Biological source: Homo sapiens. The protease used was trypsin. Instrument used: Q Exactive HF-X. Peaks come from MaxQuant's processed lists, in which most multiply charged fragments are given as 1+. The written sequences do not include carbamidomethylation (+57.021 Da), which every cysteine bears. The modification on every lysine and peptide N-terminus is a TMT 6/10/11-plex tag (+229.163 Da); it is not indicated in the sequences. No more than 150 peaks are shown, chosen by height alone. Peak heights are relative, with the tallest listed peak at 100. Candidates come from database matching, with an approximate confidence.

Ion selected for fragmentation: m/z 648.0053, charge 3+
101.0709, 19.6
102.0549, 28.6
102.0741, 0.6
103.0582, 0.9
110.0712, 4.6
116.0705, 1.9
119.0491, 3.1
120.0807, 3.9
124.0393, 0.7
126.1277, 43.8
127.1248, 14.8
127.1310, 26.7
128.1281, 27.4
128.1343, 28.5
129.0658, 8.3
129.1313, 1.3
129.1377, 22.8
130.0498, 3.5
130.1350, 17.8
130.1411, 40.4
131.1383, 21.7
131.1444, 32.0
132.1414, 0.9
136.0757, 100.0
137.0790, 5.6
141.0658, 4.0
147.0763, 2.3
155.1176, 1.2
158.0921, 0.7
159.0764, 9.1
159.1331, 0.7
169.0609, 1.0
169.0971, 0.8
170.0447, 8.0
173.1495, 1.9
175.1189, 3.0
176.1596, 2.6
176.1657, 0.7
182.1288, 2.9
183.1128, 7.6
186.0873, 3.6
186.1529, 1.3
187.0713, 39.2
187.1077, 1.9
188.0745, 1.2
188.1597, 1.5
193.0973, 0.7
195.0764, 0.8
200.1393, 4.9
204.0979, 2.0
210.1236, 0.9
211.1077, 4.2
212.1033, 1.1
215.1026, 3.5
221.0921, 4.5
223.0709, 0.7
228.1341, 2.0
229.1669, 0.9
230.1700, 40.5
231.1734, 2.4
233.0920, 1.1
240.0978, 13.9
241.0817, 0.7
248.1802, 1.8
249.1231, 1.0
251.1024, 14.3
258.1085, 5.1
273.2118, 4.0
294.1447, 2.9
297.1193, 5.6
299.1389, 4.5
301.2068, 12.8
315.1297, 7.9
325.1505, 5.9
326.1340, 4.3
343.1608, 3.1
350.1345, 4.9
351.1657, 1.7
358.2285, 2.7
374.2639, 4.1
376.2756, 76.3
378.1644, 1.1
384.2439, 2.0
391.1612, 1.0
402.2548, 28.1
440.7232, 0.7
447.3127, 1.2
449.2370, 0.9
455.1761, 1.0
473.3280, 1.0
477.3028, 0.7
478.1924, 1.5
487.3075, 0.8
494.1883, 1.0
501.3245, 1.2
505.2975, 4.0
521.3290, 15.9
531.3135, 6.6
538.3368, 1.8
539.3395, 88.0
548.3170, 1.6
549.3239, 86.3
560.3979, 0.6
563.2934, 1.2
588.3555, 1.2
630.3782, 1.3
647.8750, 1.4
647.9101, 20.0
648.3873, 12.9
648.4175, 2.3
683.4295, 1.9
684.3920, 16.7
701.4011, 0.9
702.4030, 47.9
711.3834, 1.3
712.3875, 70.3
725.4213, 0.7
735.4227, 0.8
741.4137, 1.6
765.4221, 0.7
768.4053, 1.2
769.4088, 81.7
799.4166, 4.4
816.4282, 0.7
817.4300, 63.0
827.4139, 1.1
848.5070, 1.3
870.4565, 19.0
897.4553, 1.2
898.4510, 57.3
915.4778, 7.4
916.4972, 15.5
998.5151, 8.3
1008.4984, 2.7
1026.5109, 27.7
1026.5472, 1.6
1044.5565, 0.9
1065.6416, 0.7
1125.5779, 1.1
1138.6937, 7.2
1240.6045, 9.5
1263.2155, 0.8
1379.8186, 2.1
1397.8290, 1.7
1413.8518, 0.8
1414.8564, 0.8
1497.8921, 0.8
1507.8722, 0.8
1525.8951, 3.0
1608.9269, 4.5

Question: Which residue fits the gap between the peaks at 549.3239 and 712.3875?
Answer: The spacing of 163.0636 matches tyrosine (Y), whose residue mass is 163.0633.

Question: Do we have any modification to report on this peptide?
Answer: Negative.

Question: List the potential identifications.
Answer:
1) ATFYGEQVDYYK | confident, 99%

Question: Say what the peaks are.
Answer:
ion	m/z
y(1)	376.28
y(2)	539.34
y(3)	702.40
y(4)	817.43
y(5)	916.50
y(6)	1044.56
b(1)	301.21
b(2)	402.25
b(3)	549.32
b(4)	712.39
b(5)	769.41
b(6)	898.45
b(7)	1026.51
b(8)	1125.58
b(9)	1240.60
y(3)-H2O	684.39
y(4)-H2O	799.42
y(6)-H2O	1026.55
b(2)-H2O	384.24
b(3)-H2O	531.31
b(7)-H2O	1008.50
a(1)	273.21
a(2)	374.26
a(3)	521.33
a(5)	741.41
a(6)	870.46
a(7)	998.52
int. GE-CO	159.08
int. GE-H2O	169.06
int. GE	187.07
int. VD-CO	187.11
int. YG-CO	193.10
int. QV-CO	200.14
int. VD	215.10
int. YG	221.09
int. QV	228.13
int. EQ-H2O	240.10
int. TF	249.12
int. EQ	258.11
int. GEQ-H2O	297.12
int. GEQ	315.13
int. QVD	343.16
int. YGE	350.13
int. VDY	378.16
int. YGEQ	478.19
Q immonium	101.07
E immonium	102.05
F immonium	120.08
Y immonium	136.08
intact tag	230.17
tag reporter	126.13
tag reporter	127.12
tag reporter	127.13
tag reporter	128.13
tag reporter	128.13
tag reporter	129.13
tag reporter	129.14
tag reporter	130.14
tag reporter	130.14
tag reporter	131.14
tag reporter	131.14
Q immonium 13C	102.07
E immonium 13C	103.06
tag reporter 13C	132.14
Y immonium 13C	137.08
int. GE 13C	188.07
intact tag 13C	231.17

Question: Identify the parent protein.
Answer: Ras GTPase-activating-like protein IQGAP1 (IQGAP1, P46940), residues 1517 to 1528.

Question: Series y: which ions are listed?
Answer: y1, y2, y3, y4, y5 and y6.

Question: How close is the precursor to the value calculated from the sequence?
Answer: A theoretical m/z of 648.0048 puts the error at +0.8 ppm.